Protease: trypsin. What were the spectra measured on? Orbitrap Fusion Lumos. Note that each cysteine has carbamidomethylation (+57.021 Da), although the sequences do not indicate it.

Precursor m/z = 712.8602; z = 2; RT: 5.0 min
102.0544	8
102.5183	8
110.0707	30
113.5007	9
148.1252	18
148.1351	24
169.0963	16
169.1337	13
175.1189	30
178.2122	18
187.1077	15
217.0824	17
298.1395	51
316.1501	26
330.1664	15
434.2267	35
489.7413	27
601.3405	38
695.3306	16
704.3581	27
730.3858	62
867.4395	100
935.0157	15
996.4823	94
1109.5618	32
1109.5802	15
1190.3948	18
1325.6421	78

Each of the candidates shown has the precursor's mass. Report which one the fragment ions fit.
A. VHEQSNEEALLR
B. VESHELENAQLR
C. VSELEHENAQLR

Answer: C
Per candidate, the matched b and y ions number 2 for A, 7 for B and 11 for C.

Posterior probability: 99%
Identified fragments:
102.05: imm(E)
110.07: imm(H)
169.10: b2-H2O
175.12: y1
187.11: b2
217.08: int. SE
298.14: b3-H2O
316.15: b3
330.17: int. SEL
434.23: y7++
489.74: y8-H2O++
601.34: y5
695.33: b6
730.39: y6
867.44: y7
996.48: y8
1109.56: y9
1325.64: y11